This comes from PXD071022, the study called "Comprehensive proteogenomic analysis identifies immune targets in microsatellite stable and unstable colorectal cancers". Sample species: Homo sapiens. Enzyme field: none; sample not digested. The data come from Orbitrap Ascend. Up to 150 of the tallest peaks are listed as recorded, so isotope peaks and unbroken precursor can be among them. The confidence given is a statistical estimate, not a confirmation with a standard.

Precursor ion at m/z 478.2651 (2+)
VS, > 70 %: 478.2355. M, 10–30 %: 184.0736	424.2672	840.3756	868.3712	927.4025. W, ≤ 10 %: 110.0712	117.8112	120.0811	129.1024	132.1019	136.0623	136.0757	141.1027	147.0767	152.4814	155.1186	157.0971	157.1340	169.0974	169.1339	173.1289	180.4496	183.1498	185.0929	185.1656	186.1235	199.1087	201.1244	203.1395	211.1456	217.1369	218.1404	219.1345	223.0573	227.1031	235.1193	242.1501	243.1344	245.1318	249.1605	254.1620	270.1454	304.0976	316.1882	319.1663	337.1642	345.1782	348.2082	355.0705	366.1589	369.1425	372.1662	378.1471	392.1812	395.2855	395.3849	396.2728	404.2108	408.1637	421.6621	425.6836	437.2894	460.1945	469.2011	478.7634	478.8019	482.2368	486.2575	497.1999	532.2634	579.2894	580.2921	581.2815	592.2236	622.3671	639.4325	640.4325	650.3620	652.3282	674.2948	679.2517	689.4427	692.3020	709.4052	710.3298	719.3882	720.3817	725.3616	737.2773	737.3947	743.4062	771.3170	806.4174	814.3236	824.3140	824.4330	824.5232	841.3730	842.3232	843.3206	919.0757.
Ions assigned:
m/z 132.1019: y1 +L
m/z 219.1345: y2 +S
m/z 532.2634: y5 +PES
m/z 254.1620: b2 +RP
m/z 424.2672: b4 +GI
m/z 650.3620: b6 +PE
m/z 737.3947: b7 +S
m/z 824.4330: b8 +S
m/z 201.1244: y2-H2O
m/z 719.3882: b7-H2O
m/z 806.4174: b8-H2O
m/z 396.2728: a4
m/z 622.3671: a6
m/z 709.4052: a7
Candidate sequences:
- RPGIPESSL (prob. 0.98)
PTMs: none; Chemical formula: C41H70N12O14; Matched intensity: 17%; Backbone bonds with an ion: 5 of 8; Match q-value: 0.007; Order not shown by the fragments: R1-P2, G3-I4, P5-E6